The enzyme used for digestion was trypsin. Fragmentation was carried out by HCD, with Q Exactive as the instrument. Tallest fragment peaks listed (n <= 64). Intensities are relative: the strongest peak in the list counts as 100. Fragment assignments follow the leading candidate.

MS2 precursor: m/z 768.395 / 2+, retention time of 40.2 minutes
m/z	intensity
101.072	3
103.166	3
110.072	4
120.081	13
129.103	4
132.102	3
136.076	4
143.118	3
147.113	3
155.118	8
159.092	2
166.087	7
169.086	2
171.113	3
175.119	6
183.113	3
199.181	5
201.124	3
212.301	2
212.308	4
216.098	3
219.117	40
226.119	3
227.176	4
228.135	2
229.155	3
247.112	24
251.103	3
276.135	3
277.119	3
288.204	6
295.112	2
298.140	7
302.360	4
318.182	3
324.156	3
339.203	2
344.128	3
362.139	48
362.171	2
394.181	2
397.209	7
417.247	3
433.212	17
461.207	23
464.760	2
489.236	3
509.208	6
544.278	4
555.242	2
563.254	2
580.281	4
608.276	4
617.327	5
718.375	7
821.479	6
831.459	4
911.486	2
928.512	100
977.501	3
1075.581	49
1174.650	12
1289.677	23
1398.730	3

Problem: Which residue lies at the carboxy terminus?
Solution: It is arginine (R).

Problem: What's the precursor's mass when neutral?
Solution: It is 1534.775 Da, since (m/z − 1.00728) × 2 gives that value.

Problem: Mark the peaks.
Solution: {"175.119": "y1", "288.204": "y2", "417.247": "y3", "617.327": "y5", "718.375": "y6", "831.459": "y7", "928.512": "y8", "464.760": "y8++", "1075.581": "y9", "1174.650": "y10", "1289.677": "y11", "247.112": "b2", "362.139": "b3", "461.207": "b4", "608.276": "b5", "911.486": "y8-NH3", "183.113": "b2-CH4SO", "298.140": "b3-CH4SO", "344.128": "b3-H2O", "397.209": "b4-CH4SO", "544.278": "b5-CH4SO", "219.117": "a2", "433.212": "a4", "580.281": "a5", "362.171": "internal DVF", "120.081": "immonium F"}

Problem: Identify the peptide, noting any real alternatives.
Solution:
  M(+15.99)VDVFPLTAEEIR: 99%

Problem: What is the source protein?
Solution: Type IV pilus secretin PilQ (I8Y58_000459, A0AAN5KP38), residues 247 to 259; it is shared, with other genes numbering 4.

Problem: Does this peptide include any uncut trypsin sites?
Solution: None present.

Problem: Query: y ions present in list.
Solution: y1, y2, y3, y5, y6, y7, y8, y9, y10 and y11.